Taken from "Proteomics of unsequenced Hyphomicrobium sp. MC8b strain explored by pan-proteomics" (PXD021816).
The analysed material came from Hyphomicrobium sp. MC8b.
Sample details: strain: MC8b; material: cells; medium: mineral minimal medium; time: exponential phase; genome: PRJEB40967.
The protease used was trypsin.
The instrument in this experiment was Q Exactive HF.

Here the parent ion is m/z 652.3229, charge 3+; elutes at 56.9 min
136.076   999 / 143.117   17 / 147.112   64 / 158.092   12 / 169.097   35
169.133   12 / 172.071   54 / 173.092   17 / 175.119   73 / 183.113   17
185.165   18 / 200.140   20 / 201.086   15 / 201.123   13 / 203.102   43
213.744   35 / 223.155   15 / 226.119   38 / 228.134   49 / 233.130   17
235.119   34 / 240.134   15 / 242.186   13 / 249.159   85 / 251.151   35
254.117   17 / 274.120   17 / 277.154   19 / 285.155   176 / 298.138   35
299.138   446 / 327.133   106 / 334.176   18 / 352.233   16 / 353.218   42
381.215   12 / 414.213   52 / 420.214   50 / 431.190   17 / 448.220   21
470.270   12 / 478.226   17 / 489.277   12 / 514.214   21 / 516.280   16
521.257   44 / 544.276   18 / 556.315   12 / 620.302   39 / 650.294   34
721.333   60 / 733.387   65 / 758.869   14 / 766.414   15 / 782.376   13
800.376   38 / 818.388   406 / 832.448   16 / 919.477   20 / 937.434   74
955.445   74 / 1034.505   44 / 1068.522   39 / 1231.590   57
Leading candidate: YYLNGIYLHPAETN[Deamidated]GTK
Posterior probability: 0.95
Could also be: none found
Matched intensity: 81% | Bonds covered: 10 of 16 | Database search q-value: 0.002 | From protein: Beta sliding clamp (SAMN04488557_0021, A0A1I7MTF9) | Position in protein: 154-170 | Precursor neutral mass: 1953.947 Da | Order not shown by the fragments: L3-I6, N14-T16
Fragment matches:
m/z 136.076: imm Y
m/z 299.138: a2
m/z 818.388: y8
m/z 285.155: int. LNG
m/z 327.133: b2
m/z 249.159: int. YL-CO
m/z 955.445: y9
m/z 937.434: y9-H2O
m/z 147.112: y1
m/z 721.333: y7
m/z 1231.590: y11
m/z 172.071: int. NG
m/z 414.213: int. YLH
m/z 420.214: y4
m/z 228.134: int. LN
m/z 521.257: y5
m/z 1068.522: y10
m/z 800.376: y8-H2O
m/z 298.138: int. PAE
m/z 169.097: int. PA
m/z 251.151: int. LH
m/z 235.119: int. HP
m/z 650.294: y6
m/z 514.214: int. PAETN[Deamidated]
m/z 448.220: int. YLNG
m/z 200.140: int. LN-CO
m/z 277.154: int. YL
m/z 334.176: int. GIY
m/z 478.226: y9++
m/z 173.092: int. AE-CO
m/z 201.086: int. AE
m/z 223.155: int. LH-CO